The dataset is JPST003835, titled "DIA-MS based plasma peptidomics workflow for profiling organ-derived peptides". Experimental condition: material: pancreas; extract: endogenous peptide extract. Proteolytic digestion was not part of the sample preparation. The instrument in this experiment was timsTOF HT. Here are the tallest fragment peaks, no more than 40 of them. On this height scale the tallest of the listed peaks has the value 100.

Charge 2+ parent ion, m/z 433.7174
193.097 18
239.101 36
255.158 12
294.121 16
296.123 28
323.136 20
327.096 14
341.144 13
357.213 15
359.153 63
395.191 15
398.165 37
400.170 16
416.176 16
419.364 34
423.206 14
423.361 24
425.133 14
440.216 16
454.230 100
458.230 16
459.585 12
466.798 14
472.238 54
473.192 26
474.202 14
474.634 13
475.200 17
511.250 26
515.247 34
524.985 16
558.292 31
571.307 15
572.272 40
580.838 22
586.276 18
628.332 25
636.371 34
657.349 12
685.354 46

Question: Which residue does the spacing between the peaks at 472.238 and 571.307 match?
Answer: Between the peaks lies a gap of 99.069, matching valine (V), for which the residue mass is 99.068.

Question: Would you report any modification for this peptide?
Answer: No, nothing to report.

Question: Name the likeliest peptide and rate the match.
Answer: DDKIVGGY
Confidence: 0.99

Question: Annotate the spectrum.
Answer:
239.101: y2
296.123: y3
341.144: b3-H2O
357.213: internal DKI
359.153: b3
395.191: y4
454.230: b4-H2O
472.238: b4
571.307: b5
628.332: b6
636.371: y6
685.354: b7

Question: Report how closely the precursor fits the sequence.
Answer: The m/z should be 433.7164 in theory, so the error is +2.4 ppm.

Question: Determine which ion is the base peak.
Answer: Identity of m/z 454.230: b4-H2O - the first 4 residues (DDKI), charge 1+ after loss of water.

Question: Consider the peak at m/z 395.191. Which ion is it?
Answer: The annotation at m/z 395.191 is y4, which stands for the last 4 residues (VGGY), charge 1+.